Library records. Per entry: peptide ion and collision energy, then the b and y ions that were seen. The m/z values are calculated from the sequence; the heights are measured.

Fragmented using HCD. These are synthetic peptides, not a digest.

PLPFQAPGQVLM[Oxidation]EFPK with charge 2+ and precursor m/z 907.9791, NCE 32
m=147.113 i=6 y1
m=211.144 i=34 b2
m=244.166 i=22 y2
m=581.302 i=21 y10++
m=654.361 i=16 b6
m=780.396 i=9 y6
m=802.911 i=23 y14++
m=1064.544 i=8 y9
m=1161.597 i=100 y10
m=1232.634 i=29 y11
m=1360.693 i=14 y12
m=1507.761 i=9 y13
m=1604.814 i=8 y14

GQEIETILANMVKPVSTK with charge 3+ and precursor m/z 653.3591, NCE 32
m=147.113 i=15 y1
m=186.087 i=100 b2
m=248.160 i=9 y2
m=315.130 i=61 b3
m=335.193 i=18 y3
m=428.214 i=6 b4
m=434.261 i=2 y4
m=445.262 i=3 y8++
m=502.284 i=8 y9++
m=531.314 i=62 y5
m=537.802 i=17 y10++
m=557.257 i=2 b5
m=594.344 i=42 y11++
m=650.886 i=21 y12++
m=659.409 i=29 y6
m=701.410 i=36 y13++
m=714.382 i=5 b13++
m=758.477 i=20 y7
m=765.932 i=49 y14++
m=822.474 i=26 y15++
m=884.472 i=14 b8
m=886.995 i=29 y16++
m=889.518 i=16 y8
m=1003.560 i=33 y9
m=1074.598 i=44 y10
m=1187.682 i=30 y11
m=1200.593 i=3 b11
m=1300.766 i=3 y12
m=1401.813 i=5 y13

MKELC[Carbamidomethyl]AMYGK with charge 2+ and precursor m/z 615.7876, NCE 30
m=147.113 i=13 y1
m=204.134 i=23 y2
m=260.143 i=29 b2
m=367.198 i=27 y3
m=389.185 i=27 b3
m=498.238 i=12 y4
m=502.269 i=7 b4
m=550.267 i=48 y9++
m=569.275 i=16 y5
m=662.300 i=2 b5
m=729.306 i=33 y6
m=733.337 i=6 b6
m=842.390 i=48 y7
m=864.378 i=7 b7
m=971.432 i=100 y8
m=1027.441 i=5 b8
m=1084.462 i=2 b9
m=1099.527 i=15 y9

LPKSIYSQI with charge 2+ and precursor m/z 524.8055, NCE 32
m=132.102 i=89 y1
m=211.144 i=17 b2
m=260.160 i=26 y2
m=339.239 i=18 b3
m=347.193 i=28 y3
m=351.713 i=14 b6++
m=395.229 i=15 b7++
m=426.271 i=35 b4
m=459.258 i=13 b8++
m=468.263 i=27 y8++
m=539.355 i=37 b5
m=702.419 i=100 b6
m=789.451 i=63 b7
m=838.467 i=29 y7
m=917.509 i=68 b8
m=935.520 i=71 y8

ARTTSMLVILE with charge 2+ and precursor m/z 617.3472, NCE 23
m=148.060 i=17 y1
m=261.145 i=63 y2
m=374.229 i=13 y3
m=381.202 i=7 b7++
m=430.241 i=1 b4
m=430.737 i=41 b8++
m=487.279 i=41 b9++
m=543.821 i=10 b10++
m=586.381 i=1 y5
m=648.313 i=5 b6
m=761.397 i=16 b7
m=860.466 i=77 b8
m=973.550 i=100 b9
m=1086.634 i=14 b10

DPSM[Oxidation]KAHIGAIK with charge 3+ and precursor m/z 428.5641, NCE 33
m=147.113 i=100 y1
m=213.087 i=21 b2
m=251.173 i=3 y5++
m=260.197 i=23 y2
m=300.119 i=10 b3
m=319.703 i=18 y6++
m=331.234 i=6 y3
m=355.221 i=12 y7++
m=388.255 i=67 y4
m=392.176 i=6 b7++
m=419.269 i=24 y8++
m=447.154 i=3 b4
m=448.718 i=3 b8++
m=477.229 i=10 b9++
m=492.787 i=20 y9++
m=501.340 i=46 y5
m=512.748 i=10 b10++
m=536.303 i=81 y10++
m=584.829 i=14 y11++
m=638.398 i=25 y6
m=709.436 i=34 y7
m=783.345 i=4 b7
m=837.531 i=17 y8

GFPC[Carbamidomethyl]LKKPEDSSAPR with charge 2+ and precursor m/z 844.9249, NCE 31
m=175.119 i=15 y1
m=272.172 i=4 y2
m=462.181 i=5 b4
m=517.273 i=23 y5
m=575.265 i=9 b5
m=632.300 i=4 y6
m=694.354 i=4 y12++
m=742.880 i=100 y13++
m=757.869 i=3 b14++
m=816.414 i=5 y14++
m=831.455 i=12 b7
m=858.395 i=75 y8
m=986.490 i=36 y9
m=1114.585 i=21 y10
m=1172.577 i=8 b10
m=1227.669 i=8 y11
m=1387.700 i=5 y12
m=1484.753 i=4 y13

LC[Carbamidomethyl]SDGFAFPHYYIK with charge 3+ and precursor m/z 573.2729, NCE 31
m=147.113 i=31 y1
m=260.197 i=19 y2
m=274.122 i=37 b2
m=361.154 i=12 b3
m=362.195 i=7 y5++
m=410.721 i=28 y6++
m=423.260 i=17 y3
m=484.255 i=7 y7++
m=519.774 i=6 y8++
m=586.324 i=25 y4
m=593.308 i=6 y9++
m=621.819 i=13 y10++
m=679.332 i=4 y11++
m=722.848 i=17 y12++
m=723.382 i=28 y5
m=751.308 i=3 b7
m=802.864 i=11 y13++
m=820.435 i=100 y6
m=967.504 i=31 y7
m=1038.541 i=29 y8
m=1242.631 i=8 y10

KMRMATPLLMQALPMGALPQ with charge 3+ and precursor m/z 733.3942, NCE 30
m=147.076 i=12 y1
m=244.129 i=100 y2
m=357.213 i=3 y3
m=360.188 i=1 b6++
m=408.715 i=1 b7++
m=465.257 i=1 b8++
m=521.799 i=3 b9++
m=547.284 i=1 b4
m=587.319 i=2 b10++
m=618.321 i=1 b5
m=651.348 i=4 b11++
m=686.867 i=9 b12++
m=713.365 i=2 y7
m=719.369 i=1 b6
m=743.409 i=7 b13++
m=791.935 i=1 b14++
m=816.422 i=1 b7
m=826.449 i=1 y8
m=857.455 i=1 b15++
m=885.966 i=3 b16++
m=921.485 i=7 b17++
m=929.506 i=1 b8
m=970.020 i=1 y18++
m=978.027 i=3 b18++
m=1042.590 i=2 b9
m=1173.630 i=1 b10
m=1301.689 i=1 b11
m=1372.726 i=1 b12
m=1485.810 i=5 b13